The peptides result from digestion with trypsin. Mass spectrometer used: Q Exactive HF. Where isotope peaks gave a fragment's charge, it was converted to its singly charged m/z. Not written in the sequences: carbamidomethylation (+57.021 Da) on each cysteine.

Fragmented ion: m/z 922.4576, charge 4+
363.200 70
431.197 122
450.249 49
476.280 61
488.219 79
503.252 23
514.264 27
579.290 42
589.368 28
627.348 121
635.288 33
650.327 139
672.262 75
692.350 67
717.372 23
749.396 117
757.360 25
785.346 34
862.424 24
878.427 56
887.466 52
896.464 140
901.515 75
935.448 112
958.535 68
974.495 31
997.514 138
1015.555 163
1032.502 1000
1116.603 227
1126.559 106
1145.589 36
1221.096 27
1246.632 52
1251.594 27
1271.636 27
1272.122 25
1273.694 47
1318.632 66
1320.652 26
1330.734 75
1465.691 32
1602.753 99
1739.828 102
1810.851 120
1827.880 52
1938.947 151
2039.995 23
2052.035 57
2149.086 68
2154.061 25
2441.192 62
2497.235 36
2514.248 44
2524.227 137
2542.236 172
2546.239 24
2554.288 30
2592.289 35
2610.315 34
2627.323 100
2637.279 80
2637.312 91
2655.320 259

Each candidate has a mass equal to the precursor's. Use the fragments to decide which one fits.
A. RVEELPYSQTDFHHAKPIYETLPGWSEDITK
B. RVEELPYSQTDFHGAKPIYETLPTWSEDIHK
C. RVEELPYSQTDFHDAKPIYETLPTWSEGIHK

A - RVEELPYSQTDFHHAKPIYETLPGWSEDITK. Matched b and y ions: 23 for A, 8 for B and 9 for C.

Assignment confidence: 0.99
Interpreted peaks:
y6 692.350
y7 878.427
y8 935.448
y9 1032.502
y10 1145.589
y11 1246.632
y22(3+) 862.424
b4 514.264
b5 627.348
b7 887.466
b8 974.495
b11 1318.632
b12 1465.691
b13 1602.753
b14 1739.828
b15 1810.851
b16 1938.947
b18 2149.086
b20 2441.192
b20(2+) 1221.096
b21 2542.236
b21(2+) 1271.636
b22 2655.320
b21-H2O 2524.227
b22-H2O 2637.312
a21 2514.248
a22 2627.323
int. ELPY 503.252
int. PGWSED 672.262